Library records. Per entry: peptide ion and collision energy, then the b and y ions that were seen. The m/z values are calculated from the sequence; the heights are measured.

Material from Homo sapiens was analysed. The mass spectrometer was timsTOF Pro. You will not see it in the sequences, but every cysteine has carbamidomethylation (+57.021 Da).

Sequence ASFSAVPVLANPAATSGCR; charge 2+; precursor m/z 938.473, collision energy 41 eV
{393.177, 0.41} b4
{464.214, 0.49} b5
{563.282, 1.00} b6
{651.288, 0.65} y6
{759.404, 0.19} b8
{819.378, 0.43} y8
{872.488, 0.91} b9
{933.421, 0.39} y9
{1004.458, 0.45} y10
{1057.568, 0.34} b11
{1117.542, 0.42} y11
{1216.610, 0.55} y12
{1313.663, 0.54} y13
{1412.731, 0.40} y14

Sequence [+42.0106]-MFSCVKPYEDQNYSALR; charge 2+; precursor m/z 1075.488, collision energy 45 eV
{851.437, 0.56} y7
{1055.469, 1.00} b8
{1095.506, 0.89} y9
{1355.623, 0.58} y11
{1483.718, 0.26} y12

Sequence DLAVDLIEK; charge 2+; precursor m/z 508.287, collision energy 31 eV
{276.155, 0.28} y2
{300.155, 0.21} b3
{389.239, 0.34} y3
{399.224, 0.51} b4
{502.324, 0.22} y4
{617.350, 0.32} y5
{716.419, 0.46} y6
{787.456, 1.00} y7

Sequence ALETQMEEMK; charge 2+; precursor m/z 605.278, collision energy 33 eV
{278.153, 0.14} y2
{314.171, 0.11} b3
{407.196, 0.36} y3
{415.219, 0.21} b4
{536.238, 0.29} y4
{543.277, 0.08} b5
{667.279, 0.99} y5
{674.318, 0.16} b6
{795.338, 0.33} y6
{803.360, 0.13} b7
{896.385, 1.00} y7
{1025.428, 0.91} y8
{1138.512, 0.08} y9

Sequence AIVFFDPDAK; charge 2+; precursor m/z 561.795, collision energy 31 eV
{430.230, 0.50} y4
{545.257, 0.49} y5
{692.325, 0.36} y6
{839.393, 1.00} y7
{938.462, 0.81} y8
{1051.546, 0.23} y9

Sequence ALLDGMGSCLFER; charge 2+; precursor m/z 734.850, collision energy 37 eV
{413.239, 0.44} b4
{451.230, 0.38} y3
{564.314, 0.65} y4
{724.345, 0.42} y5
{811.377, 0.39} y6
{868.398, 1.00} y7
{999.439, 0.13} y8
{1056.460, 0.05} y9
{1171.487, 0.50} y10

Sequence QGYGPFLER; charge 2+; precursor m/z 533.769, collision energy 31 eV
{349.151, 0.65} b3
{406.172, 0.75} b4
{417.246, 0.64} y3
{564.314, 0.53} y4
{661.367, 0.64} y5
{718.388, 1.00} y6
{881.452, 0.49} y7
{938.473, 0.69} y8

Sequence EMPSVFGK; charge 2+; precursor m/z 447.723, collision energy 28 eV
{351.203, 0.48} y3
{450.271, 0.55} y4
{537.303, 1.00} y5
{634.356, 0.36} y6
{765.396, 0.45} y7

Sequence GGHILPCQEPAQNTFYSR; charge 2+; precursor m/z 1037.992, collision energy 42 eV
{252.109, 1.00} b3
{365.193, 0.88} b4
{478.277, 0.74} b5
{673.330, 0.30} y5
{1160.552, 0.47} b11
{1597.706, 0.38} y13

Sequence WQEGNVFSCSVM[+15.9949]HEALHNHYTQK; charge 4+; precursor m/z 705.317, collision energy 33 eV
{444.188, 0.50} b3
{615.252, 0.51} b5
{676.341, 0.30} y5
{689.337, 0.26} y11^2
{762.854, 0.41} y12^2
{790.384, 0.32} y6
{854.348, 0.19} b14^2
{855.904, 0.34} y14^2
{927.443, 0.33} y7
{948.421, 0.20} b8
{979.436, 0.52} y16^2
{1052.970, 1.00} y17^2
{1188.036, 0.65} y20^2